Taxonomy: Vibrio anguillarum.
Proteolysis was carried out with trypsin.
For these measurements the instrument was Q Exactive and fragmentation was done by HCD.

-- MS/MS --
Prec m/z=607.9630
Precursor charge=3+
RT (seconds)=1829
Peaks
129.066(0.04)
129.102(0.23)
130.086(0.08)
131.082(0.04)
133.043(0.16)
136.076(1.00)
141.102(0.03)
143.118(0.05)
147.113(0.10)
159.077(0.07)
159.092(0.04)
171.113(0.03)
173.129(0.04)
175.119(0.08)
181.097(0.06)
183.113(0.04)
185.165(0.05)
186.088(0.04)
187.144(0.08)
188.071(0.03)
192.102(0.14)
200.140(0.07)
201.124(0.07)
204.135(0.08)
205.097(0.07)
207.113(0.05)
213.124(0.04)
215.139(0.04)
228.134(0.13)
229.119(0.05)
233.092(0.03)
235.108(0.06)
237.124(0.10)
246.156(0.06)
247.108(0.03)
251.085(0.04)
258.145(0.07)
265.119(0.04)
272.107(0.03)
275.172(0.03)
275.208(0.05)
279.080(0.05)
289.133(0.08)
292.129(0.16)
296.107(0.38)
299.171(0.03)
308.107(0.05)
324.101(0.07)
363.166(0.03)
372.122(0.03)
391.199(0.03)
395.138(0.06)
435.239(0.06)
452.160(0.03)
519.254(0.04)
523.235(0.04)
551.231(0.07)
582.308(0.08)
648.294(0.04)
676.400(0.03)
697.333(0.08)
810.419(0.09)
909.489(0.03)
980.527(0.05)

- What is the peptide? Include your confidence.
  1. C(cam)YAGVYQAVIDFC(cam)KK (99%)

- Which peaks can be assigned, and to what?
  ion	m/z
int. AG	129.066
y1-18	129.102
y1-17	130.086
a1	133.043
immonium Y	136.076
int. AV-28	143.118
y1	147.113
int. AV	171.113
int. ID-28	201.124
int. YA-28	207.113
int. AGV	228.134
int. ID	229.119
int. YA	235.108
y2	275.208
int. C(cam)K	289.133
int. YQ	292.129
a2	296.107
int. QAV	299.171
int. FC(cam)	308.107
b2	324.101
int. YQA	363.166
int. VYQ	391.199
b3	395.138
y3	435.239
b4	452.160
a5	523.235
b5	551.231
y4	582.308
y5	697.333
y6	810.419
y7	909.489
y8	980.527